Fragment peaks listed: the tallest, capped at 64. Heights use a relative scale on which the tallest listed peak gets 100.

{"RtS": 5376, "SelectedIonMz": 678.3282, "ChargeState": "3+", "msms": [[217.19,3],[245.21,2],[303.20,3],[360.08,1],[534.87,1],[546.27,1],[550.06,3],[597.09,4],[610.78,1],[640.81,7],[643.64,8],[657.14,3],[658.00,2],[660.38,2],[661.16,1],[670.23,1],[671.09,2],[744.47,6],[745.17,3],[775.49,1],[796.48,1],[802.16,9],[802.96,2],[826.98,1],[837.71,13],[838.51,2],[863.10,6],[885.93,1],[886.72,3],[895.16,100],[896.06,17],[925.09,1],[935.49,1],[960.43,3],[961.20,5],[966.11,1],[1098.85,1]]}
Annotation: 895.16 -> y15^2+ | 837.71 -> y14^2+ | 802.16 -> y13^2+ | 640.81 -> y16^3+ | 744.47 -> y12^2+ | 597.09 -> y15^3+ | 960.43 -> y16^2+ | 303.20 -> y2 | 550.06 -> y9^2+ | 217.19 -> a2 | 660.38 -> y5
Match: LMDADM(ox)NQPILDELDKR (confidence 0.99)
Modified residues: oxidation on M6
Theoretical neutral mass: 2031.9605 Da
Source protein: Coenzyme A disulfide reductase (cdr, A6QFI1)
Order not shown by the fragments: M6-Q8, P9-D12, E13-D15, K16-R17

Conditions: Sample from Staphylococcus aureus subsp. aureus str. Newman. Sample details: strain: Newman; material: cells; medium: chemically defined medium without methionine; treatment: methionine addition after methionine deprivation; dose: 10 mM methionine; time: 60 min after methionine addition; method: Orbitrap Elite, label-free. The proteins underwent trypsin digestion. Spectra were acquired by CID fragmentation. The fragment scans are low resolution (about ±0.5 m/z).